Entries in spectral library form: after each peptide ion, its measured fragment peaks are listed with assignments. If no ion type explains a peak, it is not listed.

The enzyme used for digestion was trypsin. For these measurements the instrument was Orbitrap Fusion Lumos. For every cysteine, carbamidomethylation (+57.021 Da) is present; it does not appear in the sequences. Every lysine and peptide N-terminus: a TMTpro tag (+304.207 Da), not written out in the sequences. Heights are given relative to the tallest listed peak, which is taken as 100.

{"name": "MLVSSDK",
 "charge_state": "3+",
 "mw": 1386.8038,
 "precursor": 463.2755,
 "mz": [305.215, 408.260, 436.255, 451.320, 521.345, 548.338, 549.339, 566.347, 648.406, 653.379, 717.430, 740.410],
 "intensity": [12, 8, 71, 61, 12, 7, 100, 37, 16, 16, 6, 18],
 "annotation": ["tag ion", "a1", "b1", "y1", "a2", "y2-H2O", "b2", "y2", "b3", "y3", "b4-H2O", "y4"]}
Reliability: 99%

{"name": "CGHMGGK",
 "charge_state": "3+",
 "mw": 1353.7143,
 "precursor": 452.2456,
 "mz": [110.071, 305.214, 330.166, 465.245, 494.272, 508.341, 522.266, 565.363, 631.330, 659.325, 696.403, 790.365],
 "intensity": [79, 14, 53, 40, 9, 21, 95, 100, 23, 27, 39, 3],
 "annotation": ["immonium H", "tag ion", "b3^2+", "b1", "a2", "y2", "b2", "y3", "a3", "b3", "y4", "b4"]}
Reliability: 99%